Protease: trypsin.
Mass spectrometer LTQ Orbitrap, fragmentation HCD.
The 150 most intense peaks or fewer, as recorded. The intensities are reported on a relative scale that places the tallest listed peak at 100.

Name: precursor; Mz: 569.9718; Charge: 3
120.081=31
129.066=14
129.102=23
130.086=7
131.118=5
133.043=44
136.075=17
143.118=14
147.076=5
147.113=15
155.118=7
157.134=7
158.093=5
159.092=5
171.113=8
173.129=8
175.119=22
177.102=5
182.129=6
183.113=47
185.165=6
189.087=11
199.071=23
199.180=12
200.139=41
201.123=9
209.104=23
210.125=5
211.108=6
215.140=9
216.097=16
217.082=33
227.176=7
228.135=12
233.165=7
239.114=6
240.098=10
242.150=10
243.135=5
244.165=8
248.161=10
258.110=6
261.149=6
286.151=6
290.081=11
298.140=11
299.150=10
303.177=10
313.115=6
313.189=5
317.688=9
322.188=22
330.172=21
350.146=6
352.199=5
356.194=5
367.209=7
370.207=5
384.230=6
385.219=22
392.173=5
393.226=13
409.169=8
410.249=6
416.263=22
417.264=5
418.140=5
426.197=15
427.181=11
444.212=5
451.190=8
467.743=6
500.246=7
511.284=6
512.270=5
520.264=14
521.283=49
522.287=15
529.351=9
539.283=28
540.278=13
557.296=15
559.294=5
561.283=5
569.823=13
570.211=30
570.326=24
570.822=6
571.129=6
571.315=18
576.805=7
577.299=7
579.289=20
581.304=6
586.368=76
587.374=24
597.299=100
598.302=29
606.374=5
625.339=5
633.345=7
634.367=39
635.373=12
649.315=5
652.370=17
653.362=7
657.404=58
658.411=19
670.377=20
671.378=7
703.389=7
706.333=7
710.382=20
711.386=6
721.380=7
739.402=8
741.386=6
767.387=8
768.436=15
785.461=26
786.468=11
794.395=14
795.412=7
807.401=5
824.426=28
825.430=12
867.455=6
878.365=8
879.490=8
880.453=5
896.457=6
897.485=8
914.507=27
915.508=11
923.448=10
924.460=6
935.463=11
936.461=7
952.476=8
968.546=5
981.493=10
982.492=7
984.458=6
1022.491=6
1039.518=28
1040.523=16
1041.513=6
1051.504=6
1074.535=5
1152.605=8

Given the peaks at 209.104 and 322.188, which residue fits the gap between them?
A gap of 113.084 fits leucine or isoleucine (L/I), residue mass 113.084.

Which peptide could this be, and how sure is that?
AHIAQLC(+57.02)EQAGLLQR 99%

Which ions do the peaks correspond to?
175.119 → y1
303.177 → y2
416.263 → y3
529.351 → y4
586.368 → y5
657.404 → y6
785.461 → y7
914.507 → y8
1074.535 → y9
209.104 → b2
322.188 → b3
393.226 → b4
521.283 → b5
261.149 → b5(2+)
634.367 → b6
317.688 → b6(2+)
794.395 → b7
923.448 → b8
1051.504 → b9
767.387 → b14(2+)
158.093 → y1-NH3
286.151 → y2-NH3
768.436 → y7-NH3
897.485 → y8-NH3
606.374 → a6
242.150 → int(AGL)
313.189 → int(IAQ)
370.207 → int(QAGL)
418.140 → int(C(+57.02)EQ)
133.043 → imm C(cam)
417.264 → y3 13C
522.287 → b5 13C
587.374 → y5 13C
635.373 → b6 13C
658.411 → y6 13C
786.468 → y7 13C
915.508 → y8 13C

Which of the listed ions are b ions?
b2, b3, b4, b5, b6, b7, b8, b9 and b14.

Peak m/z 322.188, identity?
The peak at m/z 322.188 is b3: the first 3 residues (AHI), charge 1+.